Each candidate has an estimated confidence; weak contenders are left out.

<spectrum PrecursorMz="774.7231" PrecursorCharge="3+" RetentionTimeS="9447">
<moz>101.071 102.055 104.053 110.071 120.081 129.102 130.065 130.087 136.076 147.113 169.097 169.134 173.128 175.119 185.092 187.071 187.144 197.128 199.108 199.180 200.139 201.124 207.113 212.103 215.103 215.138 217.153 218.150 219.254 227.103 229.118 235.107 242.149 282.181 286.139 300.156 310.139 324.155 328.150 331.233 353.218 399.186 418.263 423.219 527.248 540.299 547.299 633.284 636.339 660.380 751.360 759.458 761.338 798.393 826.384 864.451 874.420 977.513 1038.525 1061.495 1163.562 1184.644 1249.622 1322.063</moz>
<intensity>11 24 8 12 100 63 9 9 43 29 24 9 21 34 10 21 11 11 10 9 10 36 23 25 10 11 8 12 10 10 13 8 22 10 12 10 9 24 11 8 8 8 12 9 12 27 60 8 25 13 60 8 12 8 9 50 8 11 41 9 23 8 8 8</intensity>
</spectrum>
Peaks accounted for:
immonium Q 101.071
immonium E 102.055
immonium M 104.053
y1-H2O+ 129.102
y1-NH3+ 130.087
immonium Y 136.076
y1+ 147.113
y2-H2O+ 200.139
y2-NH3+ 201.124
a2+ 207.113
y2+ 218.150
b2+ 235.107
int(N[Deamidated]AV) 286.139
int(LN[Deamidated]A) 300.156
int(PTE-H2O) 310.139
int(PTE) 328.150
y3+ 331.233
int(APTE) 399.186
y4+ 418.263
int(PTEAQ) 527.248
b6+ 633.284
y6+ 636.339
y7+ 751.360
b7+ 761.338
y8+ 864.451
b8+ 874.420
Top candidate: YAPTEAQLN[Deamidated]AVDALIDSMSLAK (confidence 95%)
Mods: deamidation on N9 | Elemental formula: C101H164N24O36S | Bonds covered: 11 of 21 | Protein match: X-ray repair cross-complementing protein 5 (XRCC5, P13010) | Protein positions: 444-465 | Taxon: Homo sapiens | Neutral mass: 2321.147 Da

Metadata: This one is from Homo sapiens. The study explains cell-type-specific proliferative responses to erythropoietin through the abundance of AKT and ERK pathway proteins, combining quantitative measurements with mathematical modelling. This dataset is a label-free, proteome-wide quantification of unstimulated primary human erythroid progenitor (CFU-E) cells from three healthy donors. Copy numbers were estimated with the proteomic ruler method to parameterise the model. Recorded for this sample: strain: primary erythroid progenitor (CFU-E) cells; material: whole cell lysate; clinical group: healthy donor; treatment: unstimulated, growth factor deprived; method: label-free LC-MS/MS, Q Exactive. The digesting enzyme was trypsin. Precursor fragmentation: HCD.